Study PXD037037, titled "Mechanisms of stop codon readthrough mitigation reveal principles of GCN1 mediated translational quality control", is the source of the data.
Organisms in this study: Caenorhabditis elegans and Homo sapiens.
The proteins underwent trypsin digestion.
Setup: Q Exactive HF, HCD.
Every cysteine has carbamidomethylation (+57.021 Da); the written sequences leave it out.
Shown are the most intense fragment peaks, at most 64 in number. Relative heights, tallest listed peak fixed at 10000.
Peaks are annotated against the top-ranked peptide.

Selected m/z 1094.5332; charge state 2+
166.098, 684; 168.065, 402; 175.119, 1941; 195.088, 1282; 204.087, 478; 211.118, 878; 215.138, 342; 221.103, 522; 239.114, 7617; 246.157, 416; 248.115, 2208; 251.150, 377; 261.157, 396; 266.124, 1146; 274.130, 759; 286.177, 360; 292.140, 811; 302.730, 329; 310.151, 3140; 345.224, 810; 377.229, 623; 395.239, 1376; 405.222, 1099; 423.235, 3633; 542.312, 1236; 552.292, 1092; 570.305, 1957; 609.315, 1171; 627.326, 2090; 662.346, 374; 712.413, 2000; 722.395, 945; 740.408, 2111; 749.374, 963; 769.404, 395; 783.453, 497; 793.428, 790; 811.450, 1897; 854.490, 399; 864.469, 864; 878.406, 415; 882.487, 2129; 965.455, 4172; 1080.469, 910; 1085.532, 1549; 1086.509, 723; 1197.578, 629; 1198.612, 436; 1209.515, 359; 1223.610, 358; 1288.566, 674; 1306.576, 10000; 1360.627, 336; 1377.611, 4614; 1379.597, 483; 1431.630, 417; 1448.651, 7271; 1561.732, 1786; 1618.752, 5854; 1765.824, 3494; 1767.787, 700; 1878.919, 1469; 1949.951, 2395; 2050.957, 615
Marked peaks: 175.119 is y1, 246.157 is y2, 345.224 is y3, 662.346 is y6, 749.374 is y7, 965.455 is y9, 1080.469 is y10, 1209.515 is y11, 1306.576 is y12, 1377.611 is y13, 1448.651 is y14, 1561.732 is y15, 1618.752 is y16, 1765.824 is y17, 1878.919 is y18, 1949.951 is y19, 239.114 is b2, 310.151 is b3, 423.235 is b4, 570.305 is b5, 627.326 is b6, 740.408 is b7, 811.450 is b8, 882.487 is b9, 1223.610 is b12, 1288.566 is y12-18, 1431.630 is y14-17, 221.103 is b2-18, 292.140 is b3-18, 405.222 is b4-18, 552.292 is b5-18, 609.315 is b6-18, 722.395 is b7-18, 793.428 is b8-18, 864.469 is b9-18, 211.118 is a2, 395.239 is a4, 542.312 is a5, 712.413 is a7, 783.453 is a8, 854.490 is a9, 1085.532 is precursor-18^2, 286.177 is internal TAL
Ranked matches:
1) HTALFGIAAPEDSESSTEVAR (0.99)
Monoisotopic mass: 2187.0444 Da; Error: +3.4 ppm; Explained intensity: 87%; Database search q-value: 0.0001; Observed mass: 2187.052 Da